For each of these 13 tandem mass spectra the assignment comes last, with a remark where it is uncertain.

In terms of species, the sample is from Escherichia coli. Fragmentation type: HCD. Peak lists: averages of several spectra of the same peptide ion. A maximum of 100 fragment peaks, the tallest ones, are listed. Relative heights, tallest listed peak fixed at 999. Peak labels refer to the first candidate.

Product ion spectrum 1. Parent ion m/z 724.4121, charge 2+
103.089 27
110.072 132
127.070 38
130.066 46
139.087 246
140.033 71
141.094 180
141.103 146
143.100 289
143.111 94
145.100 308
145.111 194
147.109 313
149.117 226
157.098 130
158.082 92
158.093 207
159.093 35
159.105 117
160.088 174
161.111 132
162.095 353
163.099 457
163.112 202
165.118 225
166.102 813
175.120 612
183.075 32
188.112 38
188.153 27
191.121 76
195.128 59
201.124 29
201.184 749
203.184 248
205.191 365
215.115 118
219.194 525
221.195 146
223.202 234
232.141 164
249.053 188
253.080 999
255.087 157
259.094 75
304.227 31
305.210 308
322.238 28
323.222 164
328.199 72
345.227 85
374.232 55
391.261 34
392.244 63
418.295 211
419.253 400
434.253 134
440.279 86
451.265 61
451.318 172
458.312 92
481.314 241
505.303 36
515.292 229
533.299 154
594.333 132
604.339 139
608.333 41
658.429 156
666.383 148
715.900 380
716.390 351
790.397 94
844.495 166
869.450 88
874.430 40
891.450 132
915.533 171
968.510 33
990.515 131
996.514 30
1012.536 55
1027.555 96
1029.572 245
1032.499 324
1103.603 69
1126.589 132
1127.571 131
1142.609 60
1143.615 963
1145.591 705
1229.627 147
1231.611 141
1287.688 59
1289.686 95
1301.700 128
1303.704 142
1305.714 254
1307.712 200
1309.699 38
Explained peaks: 158.093 y1-NH3+, 175.120 y1+, 215.115 y2-NH3+, 232.141 y2+, 305.210 cleaved tag, 328.199 y3-NH3+, 345.227 y3+, 391.261 a1+, 419.253 b1+, 458.312 y4+, 505.303 a2+, 515.292 y10++, 533.299 b2+, 604.339 b3+, 658.429 y6+, 715.900 precursor-NH3++, 716.390 precursor-NH3++ isotope, 790.397 b5+, 844.495 y8+, 874.430 b6-NH3+, 891.450 b6+, 915.533 y9+, 990.515 b7+, 1012.536 y10-NH3+, 1029.572 y10+, 1103.603 b8+
What it could be:
#1 [+304.2054]-NNAGETVLLGR (0.99)
Mods: an iTRAQ 8-plex tag on the N-terminus | Calculated mass: 1446.8097 Da | Taxon: Escherichia coli

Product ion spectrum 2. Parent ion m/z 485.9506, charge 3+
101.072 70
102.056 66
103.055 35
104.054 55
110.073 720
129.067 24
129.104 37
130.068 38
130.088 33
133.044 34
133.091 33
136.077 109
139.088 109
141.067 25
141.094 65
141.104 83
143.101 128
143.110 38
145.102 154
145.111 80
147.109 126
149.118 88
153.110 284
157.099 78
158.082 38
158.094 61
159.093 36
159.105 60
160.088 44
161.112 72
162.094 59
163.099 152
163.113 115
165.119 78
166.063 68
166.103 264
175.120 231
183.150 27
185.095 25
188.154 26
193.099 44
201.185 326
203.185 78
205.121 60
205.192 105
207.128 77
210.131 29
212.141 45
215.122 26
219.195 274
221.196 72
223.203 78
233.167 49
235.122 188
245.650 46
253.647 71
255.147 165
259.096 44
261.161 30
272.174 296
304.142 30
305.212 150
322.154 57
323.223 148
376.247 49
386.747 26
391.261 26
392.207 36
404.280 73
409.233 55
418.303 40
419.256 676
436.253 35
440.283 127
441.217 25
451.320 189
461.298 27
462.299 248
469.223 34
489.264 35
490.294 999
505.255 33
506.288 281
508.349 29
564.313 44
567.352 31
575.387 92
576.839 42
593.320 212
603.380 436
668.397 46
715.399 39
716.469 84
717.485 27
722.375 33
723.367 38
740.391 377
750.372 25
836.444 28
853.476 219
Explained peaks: 110.073 immonium H, 157.099 internal-SP-CO, 158.094 y1-NH3+, 175.120 y1+, 185.095 internal-SP, 205.121 y3++, 207.128 internal-PH-CO, 233.167 internal-IF-CO, 235.122 internal-PH, 253.647 y4++, 255.147 y2-NH3+, 261.161 internal-IF, 272.174 y2+, 304.142 internal-SPH-H2O, 305.212 cleaved tag, 322.154 internal-SPH, 391.261 a1+, 392.207 y3-NH3+, 409.233 y3+, 419.256 b1+, 462.299 a2+, 469.223 internal-FSPH, 489.264 y4-NH3+, 490.294 b2+, 506.288 y4+, 575.387 a3+, 593.320 y5+, 603.380 b3+, 716.469 b4+, 722.375 y6-H2O+, 723.367 y6-NH3+, 740.391 y6+, 836.444 y7-NH3+, 853.476 y7+
What it could be:
#1 [+304.2054]-NAIIFSPHPR (0.99)
Mods: an iTRAQ 8-plex tag on the N-terminus | Calculated mass: 1454.8301 Da | Taxon: Escherichia coli

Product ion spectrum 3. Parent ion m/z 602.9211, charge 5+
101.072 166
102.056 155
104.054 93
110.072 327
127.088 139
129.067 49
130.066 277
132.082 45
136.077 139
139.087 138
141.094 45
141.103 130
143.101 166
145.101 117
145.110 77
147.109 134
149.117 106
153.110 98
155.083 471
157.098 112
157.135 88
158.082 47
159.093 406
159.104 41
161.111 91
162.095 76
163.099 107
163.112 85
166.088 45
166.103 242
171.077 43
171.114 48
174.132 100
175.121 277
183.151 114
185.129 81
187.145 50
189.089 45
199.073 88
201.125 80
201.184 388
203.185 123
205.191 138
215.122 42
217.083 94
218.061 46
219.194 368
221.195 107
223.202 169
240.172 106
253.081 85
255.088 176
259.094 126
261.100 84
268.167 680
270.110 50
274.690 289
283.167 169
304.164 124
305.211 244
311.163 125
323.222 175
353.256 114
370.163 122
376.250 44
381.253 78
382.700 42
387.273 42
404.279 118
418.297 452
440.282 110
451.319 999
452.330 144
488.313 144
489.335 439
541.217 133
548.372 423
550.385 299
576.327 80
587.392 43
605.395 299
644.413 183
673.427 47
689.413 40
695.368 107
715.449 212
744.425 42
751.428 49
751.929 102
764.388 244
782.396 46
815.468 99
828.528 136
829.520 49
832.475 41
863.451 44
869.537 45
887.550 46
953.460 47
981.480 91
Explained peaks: 102.056 immonium E, 159.093 immonium W, 274.690 y2++, 305.211 cleaved tag, 418.297 b1+, 451.319 y1+, 489.335 b2+, 548.372 y2+, 605.395 y3+, 695.368 y11-NH3++, 869.537 b6-H2O+, 887.550 b6+
What it could be:
#1 [+304.2054]-LAPSLTLGC[+57.0215]GSWGGN[+0.9840]SISENVGPK[+304.2054] (0.55)
#2 [+304.2054]-LAPSLTLGC[+57.0215]GSWGGNSISEN[+0.9840]VGPK[+304.2054] (0.35)
These differ only in where the modification sits.
Taxon: Escherichia coli

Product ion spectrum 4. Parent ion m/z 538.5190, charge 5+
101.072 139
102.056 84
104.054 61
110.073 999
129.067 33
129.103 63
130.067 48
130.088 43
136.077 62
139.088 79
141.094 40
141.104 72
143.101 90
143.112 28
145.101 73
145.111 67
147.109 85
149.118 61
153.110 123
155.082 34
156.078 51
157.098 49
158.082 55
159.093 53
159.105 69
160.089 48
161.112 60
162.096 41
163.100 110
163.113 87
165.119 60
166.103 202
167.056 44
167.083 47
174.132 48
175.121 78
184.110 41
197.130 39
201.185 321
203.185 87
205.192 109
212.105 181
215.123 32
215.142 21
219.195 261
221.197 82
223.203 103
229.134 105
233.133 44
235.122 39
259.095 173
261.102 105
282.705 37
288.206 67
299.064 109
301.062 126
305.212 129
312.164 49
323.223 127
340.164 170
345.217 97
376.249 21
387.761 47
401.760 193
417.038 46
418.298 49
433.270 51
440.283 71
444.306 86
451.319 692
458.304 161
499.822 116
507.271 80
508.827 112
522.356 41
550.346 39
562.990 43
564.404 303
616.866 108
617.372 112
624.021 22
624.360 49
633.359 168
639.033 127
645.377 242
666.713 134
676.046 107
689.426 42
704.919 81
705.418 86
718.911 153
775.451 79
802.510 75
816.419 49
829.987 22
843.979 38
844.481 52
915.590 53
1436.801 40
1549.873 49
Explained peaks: 101.072 immonium Q, 102.056 immonium E, 110.073 immonium H, 282.705 y2++, 305.212 cleaved tag, 340.164 internal-PNQ, 345.217 b3++, 387.761 y4-NH3++, 401.760 b4++, 451.319 y1+, 458.304 b5++, 499.822 b6-H2O++, 508.827 b6++, 550.346 b7-H2O++, 562.990 b12+++, 564.404 y2+, 616.866 b8++, 617.372 b8++ isotope, 633.359 b14+++, 645.377 b9++, 676.046 b15+++, 689.426 b3+, 718.911 b10++, 775.451 b11++, 802.510 b4+, 843.979 b12++, 844.481 b12++ isotope, 915.590 b5+, 1436.801 b10+, 1549.873 b11+
What it could be:
#1 [+304.2054]-RVELITTDGFLHPNQVLK[+304.2054] (0.99)
Mods: an iTRAQ 8-plex tag on the N-terminus and an iTRAQ 8-plex tag on K18 | Calculated mass: 2687.5584 Da | Taxon: Escherichia coli

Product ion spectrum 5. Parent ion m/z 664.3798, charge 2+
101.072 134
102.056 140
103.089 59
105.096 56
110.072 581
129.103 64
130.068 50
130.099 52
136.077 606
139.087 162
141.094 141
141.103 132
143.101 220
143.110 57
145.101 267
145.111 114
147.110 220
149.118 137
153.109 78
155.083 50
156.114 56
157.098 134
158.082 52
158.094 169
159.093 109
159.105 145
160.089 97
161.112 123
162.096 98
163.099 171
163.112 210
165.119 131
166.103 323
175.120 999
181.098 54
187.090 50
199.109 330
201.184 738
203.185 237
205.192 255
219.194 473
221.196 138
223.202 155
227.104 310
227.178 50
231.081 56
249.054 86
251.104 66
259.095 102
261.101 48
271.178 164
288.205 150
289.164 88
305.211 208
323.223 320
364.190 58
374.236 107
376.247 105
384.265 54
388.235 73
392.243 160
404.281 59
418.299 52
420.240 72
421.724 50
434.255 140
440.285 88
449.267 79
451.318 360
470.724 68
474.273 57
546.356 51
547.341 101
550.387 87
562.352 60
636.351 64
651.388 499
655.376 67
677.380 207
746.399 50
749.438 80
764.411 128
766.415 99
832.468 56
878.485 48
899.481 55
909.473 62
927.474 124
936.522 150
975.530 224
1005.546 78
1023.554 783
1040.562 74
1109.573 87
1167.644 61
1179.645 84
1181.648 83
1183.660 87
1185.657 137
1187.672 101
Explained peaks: 136.077 immonium Y, 158.094 y1-NH3+, 175.120 y1+, 271.178 y2-NH3+, 288.205 y2+, 305.211 cleaved tag, 364.190 internal-SYL, 384.265 y3-NH3+, 392.243 b1+, 449.267 b2+, 562.352 b3+, 651.388 y5+, 655.376 precursor-H2O++, 677.380 b4+, 746.399 b5-H2O+, 764.411 b5+, 766.415 y6+, 899.481 a6+, 909.473 b6-H2O+, 927.474 b6+, 936.522 y8+, 1040.562 b7+
What it could be:
#1 [+304.2054]-SGIDSYLLR (0.99)
Mods: an iTRAQ 8-plex tag on the N-terminus | Calculated mass: 1326.7450 Da | Taxon: Escherichia coli

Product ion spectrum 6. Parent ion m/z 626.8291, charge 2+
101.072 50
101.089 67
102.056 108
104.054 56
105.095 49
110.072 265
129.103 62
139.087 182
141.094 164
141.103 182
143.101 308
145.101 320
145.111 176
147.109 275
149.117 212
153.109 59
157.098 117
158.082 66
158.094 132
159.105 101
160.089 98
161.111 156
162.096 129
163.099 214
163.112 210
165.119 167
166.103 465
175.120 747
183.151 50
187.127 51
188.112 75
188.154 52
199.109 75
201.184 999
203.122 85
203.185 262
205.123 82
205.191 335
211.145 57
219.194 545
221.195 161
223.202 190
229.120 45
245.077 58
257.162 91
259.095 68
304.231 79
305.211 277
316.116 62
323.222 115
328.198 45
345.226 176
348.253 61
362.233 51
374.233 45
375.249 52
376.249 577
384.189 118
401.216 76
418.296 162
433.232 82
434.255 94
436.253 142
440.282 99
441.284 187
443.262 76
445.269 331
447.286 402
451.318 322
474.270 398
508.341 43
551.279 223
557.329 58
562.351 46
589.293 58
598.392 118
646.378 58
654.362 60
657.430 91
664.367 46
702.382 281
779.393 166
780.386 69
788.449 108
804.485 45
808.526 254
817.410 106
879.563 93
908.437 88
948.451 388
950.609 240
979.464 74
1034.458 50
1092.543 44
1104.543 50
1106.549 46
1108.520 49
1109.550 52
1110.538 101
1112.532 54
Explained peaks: 102.056 immonium E, 104.054 immonium M, 158.094 y1-NH3+, 175.120 y1+, 257.162 y2-NH3+, 305.211 cleaved tag, 328.198 y3-NH3+, 345.226 y3+, 436.253 b1+, 474.270 y4+, 551.279 b2+, 589.293 y5+, 664.367 b3+, 702.382 y6+, 779.393 b4+, 780.386 b4+ isotope, 817.410 y7+, 908.437 b5+, 979.464 b6+
What it could be:
#1 [+304.2054]-MDIDEAVR (0.99)
Mods: an iTRAQ 8-plex tag on the N-terminus | Calculated mass: 1251.6436 Da | Taxon: Escherichia coli

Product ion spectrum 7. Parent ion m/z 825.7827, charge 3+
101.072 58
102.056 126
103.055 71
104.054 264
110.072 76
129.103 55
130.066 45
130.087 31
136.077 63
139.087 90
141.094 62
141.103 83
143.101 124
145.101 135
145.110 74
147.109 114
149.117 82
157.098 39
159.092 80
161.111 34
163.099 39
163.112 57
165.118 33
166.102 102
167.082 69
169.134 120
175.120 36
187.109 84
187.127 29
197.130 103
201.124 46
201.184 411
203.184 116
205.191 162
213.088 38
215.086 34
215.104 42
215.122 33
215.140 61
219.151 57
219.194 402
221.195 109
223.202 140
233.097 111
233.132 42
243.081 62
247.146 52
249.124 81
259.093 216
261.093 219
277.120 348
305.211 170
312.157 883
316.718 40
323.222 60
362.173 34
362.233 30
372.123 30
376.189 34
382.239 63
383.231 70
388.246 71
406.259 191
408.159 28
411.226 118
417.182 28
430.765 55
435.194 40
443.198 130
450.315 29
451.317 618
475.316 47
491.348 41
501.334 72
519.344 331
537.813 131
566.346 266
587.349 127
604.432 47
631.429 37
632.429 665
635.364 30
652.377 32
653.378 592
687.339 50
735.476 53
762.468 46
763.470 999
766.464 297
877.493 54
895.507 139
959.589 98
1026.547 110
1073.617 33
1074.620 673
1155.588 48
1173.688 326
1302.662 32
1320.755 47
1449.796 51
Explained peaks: 102.056 immonium E, 104.054 immonium M, 169.134 internal-PV-CO, 187.109 internal-VD-CO, 197.130 internal-PV, 201.124 internal-LS, 215.104 internal-VD, 219.151 internal-VF-CO, 233.097 internal-EM-CO, 243.081 internal-EM-H2O, 247.146 internal-VF, 249.124 internal-FE-CO, 261.093 internal-EM, 277.120 internal-FE, 305.211 cleaved tag, 312.157 internal-PVD, 362.173 internal-DVF, 376.189 internal-VFE, 406.259 b1+, 408.159 internal-FEM, 411.226 internal-PVDV, 443.198 internal-MPVD, 451.317 y1+, 491.348 a2+, 501.334 b2-H2O+, 519.344 b2+, 566.346 y2+, 604.432 a3+, 632.429 b3+, 635.364 y3-H2O+, 653.378 y3+, 687.339 internal-PVDVFE, 735.476 a4+, 763.470 b4+, 766.464 y4+, 877.493 y5-H2O+, 895.507 y5+, 959.589 b6+, 1026.547 y6+, 1074.620 b7+, 1155.588 y7+, 1173.688 b8+, 1302.662 y8+, 1320.755 b9+, 1449.796 b10+
What it could be:
#1 [+304.2054]-TIIMPVDVFEMELSDK[+304.2054] (0.99)
Mods: an iTRAQ 8-plex tag on the N-terminus and an iTRAQ 8-plex tag on K16 | Calculated mass: 2474.3262 Da | Taxon: Escherichia coli

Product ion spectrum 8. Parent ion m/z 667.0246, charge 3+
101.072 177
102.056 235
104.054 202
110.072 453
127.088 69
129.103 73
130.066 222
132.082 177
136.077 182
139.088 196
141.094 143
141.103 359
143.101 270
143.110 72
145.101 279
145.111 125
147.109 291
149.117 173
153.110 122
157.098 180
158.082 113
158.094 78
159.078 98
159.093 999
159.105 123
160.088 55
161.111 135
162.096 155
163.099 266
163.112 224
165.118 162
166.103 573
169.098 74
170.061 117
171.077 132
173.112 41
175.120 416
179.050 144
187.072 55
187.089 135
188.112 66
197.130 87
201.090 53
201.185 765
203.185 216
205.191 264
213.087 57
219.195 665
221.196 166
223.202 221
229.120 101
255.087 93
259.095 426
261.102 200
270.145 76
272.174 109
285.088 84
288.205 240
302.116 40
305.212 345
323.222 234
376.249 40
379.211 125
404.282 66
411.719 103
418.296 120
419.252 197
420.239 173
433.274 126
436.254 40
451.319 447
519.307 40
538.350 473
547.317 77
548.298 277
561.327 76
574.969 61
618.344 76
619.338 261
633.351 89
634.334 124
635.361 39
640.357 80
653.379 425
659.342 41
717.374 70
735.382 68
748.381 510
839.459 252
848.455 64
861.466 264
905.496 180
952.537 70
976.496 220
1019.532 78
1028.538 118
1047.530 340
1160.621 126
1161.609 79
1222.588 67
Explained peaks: 102.056 immonium E, 159.093 immonium W, 305.212 cleaved tag, 411.719 y4-NH3++, 419.252 b1+, 420.239 y4++, 451.319 y1+, 538.350 y2+, 548.298 b2+, 619.338 b3+, 635.361 y3-H2O+, 653.379 y3+, 717.374 y10-H2O++, 748.381 b4+, 839.459 y4+, 861.466 b5+, 952.537 y5+, 976.496 b6+, 1019.532 a7+, 1047.530 b7+, 1160.621 b8+, 1161.609 b8+ isotope
What it could be:
#1 [+304.2054]-NEAELN[+0.9840]ALWDSK[+304.2054] (0.99)
Mods: an iTRAQ 8-plex tag on the N-terminus, deamidation on N6 and an iTRAQ 8-plex tag on K12 | Calculated mass: 1998.0519 Da | Taxon: Escherichia coli

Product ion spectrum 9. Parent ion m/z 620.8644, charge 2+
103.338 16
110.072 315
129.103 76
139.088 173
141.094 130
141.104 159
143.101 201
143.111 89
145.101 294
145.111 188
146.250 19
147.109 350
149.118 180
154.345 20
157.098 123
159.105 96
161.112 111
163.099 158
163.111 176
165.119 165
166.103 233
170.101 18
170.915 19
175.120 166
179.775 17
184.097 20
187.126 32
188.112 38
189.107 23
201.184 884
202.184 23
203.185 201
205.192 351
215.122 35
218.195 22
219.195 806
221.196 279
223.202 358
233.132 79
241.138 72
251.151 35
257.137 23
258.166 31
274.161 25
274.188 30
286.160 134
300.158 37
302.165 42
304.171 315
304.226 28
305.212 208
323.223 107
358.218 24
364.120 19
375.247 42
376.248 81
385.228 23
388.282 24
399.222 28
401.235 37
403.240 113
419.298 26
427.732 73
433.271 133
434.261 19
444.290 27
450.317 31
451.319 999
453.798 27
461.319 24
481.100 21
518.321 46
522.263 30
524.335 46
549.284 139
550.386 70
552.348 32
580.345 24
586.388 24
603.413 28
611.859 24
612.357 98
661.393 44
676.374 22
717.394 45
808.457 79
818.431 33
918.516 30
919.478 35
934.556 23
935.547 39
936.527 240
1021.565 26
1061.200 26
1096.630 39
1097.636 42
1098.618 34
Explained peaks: 110.072 immonium H, 175.120 y1+, 274.188 y2+, 305.212 cleaved tag, 427.732 b4++, 433.271 b1+, 524.335 y4+, 552.348 a2+, 580.345 b2+, 611.859 precursor-H2O++, 612.357 precursor-NH3++, 661.393 y5+, 717.394 b3+, 808.457 y6+
What it could be:
#1 [+304.2054]-QFHHLVR (0.90)
Mods: an iTRAQ 8-plex tag on the N-terminus | Calculated mass: 1239.7143 Da | Taxon: Escherichia coli

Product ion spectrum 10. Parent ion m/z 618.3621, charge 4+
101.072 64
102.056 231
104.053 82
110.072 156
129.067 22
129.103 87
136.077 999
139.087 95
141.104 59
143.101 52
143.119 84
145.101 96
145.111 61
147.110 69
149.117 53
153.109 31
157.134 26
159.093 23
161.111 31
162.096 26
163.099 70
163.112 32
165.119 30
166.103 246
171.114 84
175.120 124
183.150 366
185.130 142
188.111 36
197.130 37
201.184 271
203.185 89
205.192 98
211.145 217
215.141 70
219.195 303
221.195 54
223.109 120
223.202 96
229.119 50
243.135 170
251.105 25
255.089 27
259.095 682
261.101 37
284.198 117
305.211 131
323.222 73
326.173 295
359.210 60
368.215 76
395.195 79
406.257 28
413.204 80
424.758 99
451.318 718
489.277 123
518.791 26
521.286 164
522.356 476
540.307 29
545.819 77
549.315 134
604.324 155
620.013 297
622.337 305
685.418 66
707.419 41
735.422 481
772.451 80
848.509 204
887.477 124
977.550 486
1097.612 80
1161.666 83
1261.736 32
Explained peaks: 102.056 immonium E, 136.077 immonium Y, 143.119 internal-AV-CO, 157.134 internal-IA-CO, 171.114 internal-AV, 183.150 internal-LP-CO, 185.130 internal-IA, 197.130 internal-TL-H2O, 211.145 internal-LP, 215.141 internal-TL, 223.109 internal-SY-CO, 229.119 internal-LD, 243.135 internal-LE, 251.105 internal-SY, 284.198 internal-IAV, 305.211 cleaved tag, 326.173 internal-PLD, 406.257 b1+, 413.204 internal-PLDS, 451.318 y1+, 521.286 b2+, 522.356 y2+, 540.307 y7-H2O++, 549.315 y7++, 604.324 b3-H2O+, 622.337 b3+, 685.418 y3+, 707.419 a4+, 735.422 b4+, 772.451 y4+, 848.509 b5+, 887.477 y5+, 977.550 b6+, 1097.612 y7+, 1161.666 b8+
What it could be:
#1 [+304.2054]-TDTLLEIAVLPLDSYAK[+304.2054] (0.99)
Mods: an iTRAQ 8-plex tag on the N-terminus and an iTRAQ 8-plex tag on K17 | Calculated mass: 2469.4192 Da

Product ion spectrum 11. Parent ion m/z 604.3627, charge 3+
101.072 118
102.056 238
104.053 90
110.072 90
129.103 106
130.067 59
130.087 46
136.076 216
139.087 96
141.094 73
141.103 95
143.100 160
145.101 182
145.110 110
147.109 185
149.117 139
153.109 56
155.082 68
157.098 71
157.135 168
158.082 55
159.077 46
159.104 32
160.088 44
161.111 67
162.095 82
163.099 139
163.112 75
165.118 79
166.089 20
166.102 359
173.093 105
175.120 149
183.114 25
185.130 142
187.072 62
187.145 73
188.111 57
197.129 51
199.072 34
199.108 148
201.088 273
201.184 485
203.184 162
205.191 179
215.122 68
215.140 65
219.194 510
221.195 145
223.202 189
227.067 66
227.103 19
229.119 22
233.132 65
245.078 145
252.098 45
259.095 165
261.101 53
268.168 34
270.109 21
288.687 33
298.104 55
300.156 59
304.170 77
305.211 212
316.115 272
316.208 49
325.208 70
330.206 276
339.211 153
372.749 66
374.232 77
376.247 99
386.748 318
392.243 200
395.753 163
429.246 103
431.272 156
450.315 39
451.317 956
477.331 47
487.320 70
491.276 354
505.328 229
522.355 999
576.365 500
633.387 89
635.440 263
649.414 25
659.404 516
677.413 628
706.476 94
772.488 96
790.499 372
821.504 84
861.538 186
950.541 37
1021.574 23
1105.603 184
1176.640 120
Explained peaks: 102.056 immonium E, 298.104 internal-AED-H2O, 300.156 internal-DAL, 305.211 cleaved tag, 316.115 internal-AED, 392.243 b1+, 451.317 y1+, 477.331 a2+, 487.320 b2-H2O+, 505.328 b2+, 522.355 y2+, 576.365 b3+, 635.440 y3+, 649.414 a4+, 659.404 b4-H2O+, 677.413 b4+, 706.476 y4+, 772.488 b5-H2O+, 790.499 b5+, 821.504 y5+, 861.538 b6+, 950.541 y6+, 1021.574 y7+, 1105.603 b8+, 1176.640 b9+
What it could be:
#1 [+304.2054]-SLATLAEDALAK[+304.2054] (0.99)
Mods: an iTRAQ 8-plex tag on the N-terminus and an iTRAQ 8-plex tag on K12 | Calculated mass: 1810.0661 Da | Taxon: Escherichia coli

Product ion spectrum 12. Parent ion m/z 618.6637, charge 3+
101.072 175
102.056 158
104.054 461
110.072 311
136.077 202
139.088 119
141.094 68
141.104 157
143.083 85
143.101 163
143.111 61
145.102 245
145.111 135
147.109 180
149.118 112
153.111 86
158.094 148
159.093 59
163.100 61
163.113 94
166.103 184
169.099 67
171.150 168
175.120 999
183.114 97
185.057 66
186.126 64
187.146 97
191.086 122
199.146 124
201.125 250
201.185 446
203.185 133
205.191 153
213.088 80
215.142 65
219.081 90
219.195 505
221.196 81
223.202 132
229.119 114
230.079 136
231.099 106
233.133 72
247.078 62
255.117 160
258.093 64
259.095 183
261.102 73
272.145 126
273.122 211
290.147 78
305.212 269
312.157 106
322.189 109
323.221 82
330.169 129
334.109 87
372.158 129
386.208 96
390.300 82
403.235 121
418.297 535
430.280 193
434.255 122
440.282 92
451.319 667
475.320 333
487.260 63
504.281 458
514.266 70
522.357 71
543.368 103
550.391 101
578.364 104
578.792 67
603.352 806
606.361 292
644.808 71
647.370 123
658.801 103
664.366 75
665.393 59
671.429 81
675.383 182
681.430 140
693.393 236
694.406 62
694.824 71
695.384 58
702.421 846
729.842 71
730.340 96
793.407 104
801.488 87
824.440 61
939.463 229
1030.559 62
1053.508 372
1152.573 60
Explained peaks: 104.054 immonium M, 158.094 y1-NH3+, 171.150 internal-VV-CO, 175.120 y1+, 183.114 internal-VT-H2O, 187.146 internal-TL-CO, 191.086 internal-MS-CO, 199.146 internal-VV, 201.125 internal-VT, 215.142 internal-TL, 219.081 internal-MS, 229.119 internal-LD, 230.079 internal-DN, 247.078 internal-MD, 273.122 y2-NH3+, 290.147 y2+, 305.212 cleaved tag, 312.157 internal-TLD-H2O, 330.169 internal-TLD, 334.109 internal-SMD, 386.208 y3-NH3+, 390.300 a1+, 403.235 y3+, 418.297 b1+, 475.320 b2+, 487.260 y4-NH3+, 504.281 y4+, 578.364 a3+, 603.352 y5+, 606.361 b3+, 665.393 a4+, 675.383 b4-H2O+, 693.393 b4+, 694.406 b4+ isotope, 702.421 y6+, 801.488 y7+, 824.440 b5+, 939.463 b6+, 1030.559 y9+, 1053.508 b7+, 1152.573 b8+
What it could be:
#1 [+304.2054]-LGMSMDNVVVTLDR (0.99)
Mods: an iTRAQ 8-plex tag on the N-terminus | Calculated mass: 1852.9694 Da | Taxon: Escherichia coli

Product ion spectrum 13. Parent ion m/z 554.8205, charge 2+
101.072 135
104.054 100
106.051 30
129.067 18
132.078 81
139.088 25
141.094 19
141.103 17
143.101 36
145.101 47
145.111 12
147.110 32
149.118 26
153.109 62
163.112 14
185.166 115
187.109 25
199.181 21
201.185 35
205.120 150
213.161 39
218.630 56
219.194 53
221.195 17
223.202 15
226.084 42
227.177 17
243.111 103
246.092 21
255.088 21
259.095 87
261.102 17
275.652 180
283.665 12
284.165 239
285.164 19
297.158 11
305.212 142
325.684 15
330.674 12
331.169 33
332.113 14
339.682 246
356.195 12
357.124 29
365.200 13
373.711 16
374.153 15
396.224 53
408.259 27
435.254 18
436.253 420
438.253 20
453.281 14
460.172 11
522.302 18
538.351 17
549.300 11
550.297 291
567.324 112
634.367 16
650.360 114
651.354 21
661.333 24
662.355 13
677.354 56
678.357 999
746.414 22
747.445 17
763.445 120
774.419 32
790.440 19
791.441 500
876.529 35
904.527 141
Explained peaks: 101.072 immonium Q, 104.054 immonium M, 106.051 y1+, 185.166 internal-LV-CO, 187.109 y2-H2O+, 199.181 internal-LL-CO, 205.120 y2+, 213.161 internal-LV, 227.177 internal-LL, 243.111 internal-NQ, 305.212 cleaved tag, 356.195 internal-NQL, 408.259 a1+, 436.253 b1+, 522.302 a2+, 550.297 b2+, 650.360 a3+, 651.354 a3+ isotope, 661.333 b3-NH3+, 678.357 b3+, 763.445 a4+, 774.419 b4-NH3+, 791.441 b4+, 876.529 a5+, 904.527 b5+
What it could be:
#1 [+304.2054]-MNQLLVS (0.99)
Mods: an iTRAQ 8-plex tag on the N-terminus | Calculated mass: 1107.6265 Da | Taxon: Escherichia coli